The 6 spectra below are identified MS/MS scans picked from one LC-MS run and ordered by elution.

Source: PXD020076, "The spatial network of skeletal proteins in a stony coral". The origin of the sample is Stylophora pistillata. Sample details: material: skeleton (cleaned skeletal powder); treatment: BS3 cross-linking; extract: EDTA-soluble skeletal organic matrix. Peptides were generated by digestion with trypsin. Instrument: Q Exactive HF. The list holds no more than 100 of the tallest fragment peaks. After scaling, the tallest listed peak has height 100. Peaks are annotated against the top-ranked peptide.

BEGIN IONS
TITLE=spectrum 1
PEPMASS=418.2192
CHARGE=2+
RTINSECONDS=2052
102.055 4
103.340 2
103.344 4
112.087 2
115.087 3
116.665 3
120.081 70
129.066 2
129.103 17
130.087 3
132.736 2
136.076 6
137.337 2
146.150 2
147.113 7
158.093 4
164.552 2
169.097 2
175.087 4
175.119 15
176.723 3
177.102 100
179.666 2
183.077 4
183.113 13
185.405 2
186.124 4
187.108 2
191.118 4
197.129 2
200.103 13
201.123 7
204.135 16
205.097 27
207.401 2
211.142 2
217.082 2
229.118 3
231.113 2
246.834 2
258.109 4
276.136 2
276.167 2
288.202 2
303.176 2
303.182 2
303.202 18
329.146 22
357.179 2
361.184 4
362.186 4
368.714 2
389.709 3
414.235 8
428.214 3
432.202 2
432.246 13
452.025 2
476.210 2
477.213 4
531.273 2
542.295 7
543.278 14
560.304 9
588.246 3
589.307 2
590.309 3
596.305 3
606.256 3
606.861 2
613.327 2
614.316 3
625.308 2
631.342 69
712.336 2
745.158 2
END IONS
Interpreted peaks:
m/z 147.113: y1 +K
m/z 204.135: y2 +G
m/z 303.202: y3 +V
m/z 432.246: y4 +E
m/z 560.304: y5 +Q
m/z 631.342: y6 +A
m/z 389.709: y7^2 +F
m/z 205.097: b2 +GF
m/z 276.136: b3 +A
m/z 129.103: y1-18
m/z 130.087: y1-17
m/z 186.124: y2-18
m/z 187.108: y2-17
m/z 414.235: y4-18
m/z 542.295: y5-18
m/z 543.278: y5-17
m/z 613.327: y6-18
m/z 614.316: y6-17
m/z 177.102: a2
m/z 200.103: internal AQ
m/z 201.123: internal EV-28
m/z 229.118: internal EV
m/z 258.109: internal QE
m/z 329.146: internal AQE
m/z 357.179: internal QEV
m/z 428.214: internal AQEV
m/z 102.055: E immonium
m/z 120.081: F immonium
Possible peptides:
1. GFAQEVGK 99%
Mods: none
Precursor mass error: +0.3 ppm
Protein's organism: Stylophora pistillata

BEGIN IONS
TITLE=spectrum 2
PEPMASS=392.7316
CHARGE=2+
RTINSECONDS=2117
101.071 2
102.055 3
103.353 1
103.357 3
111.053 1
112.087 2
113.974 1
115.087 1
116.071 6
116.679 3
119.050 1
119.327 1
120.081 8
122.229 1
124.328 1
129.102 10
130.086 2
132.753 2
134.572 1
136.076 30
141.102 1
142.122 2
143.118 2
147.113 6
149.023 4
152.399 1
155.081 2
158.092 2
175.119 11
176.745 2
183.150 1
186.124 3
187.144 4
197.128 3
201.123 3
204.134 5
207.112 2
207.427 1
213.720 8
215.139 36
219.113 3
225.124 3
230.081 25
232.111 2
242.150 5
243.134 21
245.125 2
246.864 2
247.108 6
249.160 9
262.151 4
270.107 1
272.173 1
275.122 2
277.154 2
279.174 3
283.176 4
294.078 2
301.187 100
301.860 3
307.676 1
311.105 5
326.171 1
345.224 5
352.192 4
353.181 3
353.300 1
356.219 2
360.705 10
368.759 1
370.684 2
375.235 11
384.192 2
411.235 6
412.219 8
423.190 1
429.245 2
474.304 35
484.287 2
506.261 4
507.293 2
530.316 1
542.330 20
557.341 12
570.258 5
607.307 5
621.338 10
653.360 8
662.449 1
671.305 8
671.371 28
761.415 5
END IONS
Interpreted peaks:
m/z 147.113: y1 +K
m/z 204.134: y2 +G
m/z 301.187: y3 +P
m/z 429.245: y4 +Q
m/z 542.330: y5 +L
m/z 671.371: y6 +E
m/z 243.134: b2 +IE
m/z 356.219: b3 +L
m/z 129.102: y1-18
m/z 130.086: y1-17
m/z 186.124: y2-18
m/z 283.176: y3-18
m/z 411.235: y4-18
m/z 412.219: y4-17
m/z 653.360: y6-18
m/z 225.124: b2-18
m/z 215.139: a2
m/z 155.081: internal PG
m/z 242.150: internal LQ
m/z 101.071: Q immonium
m/z 102.055: E immonium
Possible peptides:
1. IELQPGK 95%
Mods: none
Precursor mass error: -0.5 ppm

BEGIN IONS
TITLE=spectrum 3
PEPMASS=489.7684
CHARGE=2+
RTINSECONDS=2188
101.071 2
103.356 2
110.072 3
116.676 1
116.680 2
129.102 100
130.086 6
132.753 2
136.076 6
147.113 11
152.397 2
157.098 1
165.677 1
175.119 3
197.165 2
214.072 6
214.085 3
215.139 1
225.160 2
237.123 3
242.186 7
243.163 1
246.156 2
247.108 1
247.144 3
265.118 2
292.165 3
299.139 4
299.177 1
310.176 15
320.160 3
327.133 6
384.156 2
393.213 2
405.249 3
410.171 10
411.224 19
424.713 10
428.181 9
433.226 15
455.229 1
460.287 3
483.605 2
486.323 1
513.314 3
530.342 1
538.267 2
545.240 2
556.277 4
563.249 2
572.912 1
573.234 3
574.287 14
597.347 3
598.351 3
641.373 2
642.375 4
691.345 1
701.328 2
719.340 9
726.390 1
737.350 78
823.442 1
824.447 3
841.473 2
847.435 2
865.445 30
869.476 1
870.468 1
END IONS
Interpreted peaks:
m/z 147.113: y1 +K
m/z 310.176: y2 +Y
m/z 411.224: y3 +T
m/z 574.287: y4 +Y
m/z 737.350: y5 +Y
m/z 865.445: y6 +K
m/z 433.226: y6^2
m/z 242.186: b2 +IK
m/z 405.249: b3 +Y
m/z 129.102: y1-18
m/z 130.086: y1-17
m/z 292.165: y2-18
m/z 393.213: y3-18
m/z 556.277: y4-18
m/z 719.340: y5-18
m/z 847.435: y6-18
m/z 424.713: y6-17^2
m/z 225.160: b2-17
m/z 237.123: internal YT-28
m/z 247.108: internal YT-18
m/z 265.118: internal YT
m/z 299.139: internal YY-28
m/z 327.133: internal YY
m/z 410.171: internal YYT-18
m/z 428.181: internal YYT
m/z 455.229: internal KYY
m/z 136.076: Y immonium
Possible peptides:
1. IKYYTYK 98%
Mods: none
Precursor mass error: +0.0 ppm
Protein's organism: Stylophora pistillata

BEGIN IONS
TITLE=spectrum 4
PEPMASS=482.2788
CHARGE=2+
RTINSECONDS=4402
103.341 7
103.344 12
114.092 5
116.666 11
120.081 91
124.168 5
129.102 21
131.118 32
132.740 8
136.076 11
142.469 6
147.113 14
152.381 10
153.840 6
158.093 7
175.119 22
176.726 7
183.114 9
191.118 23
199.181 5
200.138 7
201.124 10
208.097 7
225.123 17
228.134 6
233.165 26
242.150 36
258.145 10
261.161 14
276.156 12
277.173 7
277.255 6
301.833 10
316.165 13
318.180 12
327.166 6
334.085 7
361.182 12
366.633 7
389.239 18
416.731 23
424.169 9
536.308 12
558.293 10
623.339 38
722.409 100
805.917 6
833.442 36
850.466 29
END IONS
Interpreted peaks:
m/z 147.113: y1 +K
m/z 276.156: y2 +E
m/z 389.239: y3 +L
m/z 536.308: y4 +F
m/z 623.339: y5 +S
m/z 722.409: y6 +V
m/z 850.466: y7 +Q
m/z 242.150: b2 +IQ
m/z 129.102: y1-18
m/z 258.145: y2-18
m/z 833.442: y7-17
m/z 416.731: y7-18^2
m/z 225.123: b2-17
m/z 558.293: b5-17
m/z 200.138: internal QV-28
m/z 228.134: internal QV
m/z 233.165: internal FL-28
m/z 261.161: internal FL
m/z 120.081: F immonium
Possible peptides:
1. IQVSFLEK 99%
Mods: none
Precursor mass error: -0.7 ppm
Protein's organism: Stylophora pistillata

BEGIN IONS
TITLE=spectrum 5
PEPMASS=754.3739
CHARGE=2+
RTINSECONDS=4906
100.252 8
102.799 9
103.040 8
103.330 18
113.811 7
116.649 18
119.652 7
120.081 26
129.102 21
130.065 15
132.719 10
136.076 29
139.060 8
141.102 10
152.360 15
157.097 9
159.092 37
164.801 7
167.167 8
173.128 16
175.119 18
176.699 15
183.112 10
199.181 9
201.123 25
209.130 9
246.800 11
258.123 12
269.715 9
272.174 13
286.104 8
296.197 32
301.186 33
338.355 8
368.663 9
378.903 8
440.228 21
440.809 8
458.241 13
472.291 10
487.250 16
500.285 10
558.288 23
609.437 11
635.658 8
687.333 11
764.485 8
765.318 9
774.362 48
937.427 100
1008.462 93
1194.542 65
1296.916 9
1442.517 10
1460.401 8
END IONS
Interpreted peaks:
m/z 301.186: y3 +GPK
m/z 487.250: y5 +GE
m/z 558.288: y6 +A
m/z 687.333: y7 +E
m/z 774.362: y8 +S
m/z 937.427: y9 +Y
m/z 1008.462: y10 +A
m/z 1194.542: y11 +W
m/z 201.123: b2 +IS
m/z 500.285: b4 +IW
m/z 129.102: y1-18
m/z 183.112: b2-18
m/z 296.197: b3-18
m/z 173.128: a2
m/z 472.291: a4
m/z 258.123: internal WA
m/z 458.241: internal SIWA
m/z 136.076: Y immonium
m/z 159.092: W immonium
Possible peptides:
1. ISIWAYSEAGEGPK 99%
Mods: none
Precursor mass error: -1.5 ppm
Protein's organism: Stylophora pistillata

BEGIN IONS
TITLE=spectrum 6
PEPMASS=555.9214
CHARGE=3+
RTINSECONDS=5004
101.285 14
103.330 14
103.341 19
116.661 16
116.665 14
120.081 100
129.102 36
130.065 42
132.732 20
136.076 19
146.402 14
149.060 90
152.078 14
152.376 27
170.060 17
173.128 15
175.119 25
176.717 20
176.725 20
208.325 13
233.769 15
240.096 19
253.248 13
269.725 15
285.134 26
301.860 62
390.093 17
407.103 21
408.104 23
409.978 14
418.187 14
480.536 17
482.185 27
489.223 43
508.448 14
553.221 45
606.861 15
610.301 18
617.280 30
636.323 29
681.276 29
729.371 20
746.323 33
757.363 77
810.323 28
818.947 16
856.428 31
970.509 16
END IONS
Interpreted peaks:
m/z 175.119: y1 +R
m/z 482.185: y3 +C(+57.02)M(+15.99)
m/z 553.221: y4 +A
m/z 681.276: y5 +Q
m/z 810.323: y6 +E
m/z 285.134: b2 +FH
m/z 610.301: b5 +PLD
m/z 757.363: b6 +F
m/z 856.428: b7 +V
m/z 746.323: b12^2
m/z 418.187: y3-64
m/z 489.223: y4-64
m/z 617.280: y5-64
m/z 729.371: a6
m/z 120.081: F immonium
Possible peptides:
1. FHPLDFVEQAC(+57.02)M(+15.99)R 95%
Mods: carbamidomethylation on C11 and oxidation on M12
Precursor mass error: -0.9 ppm
Protein's organism: Stylophora pistillata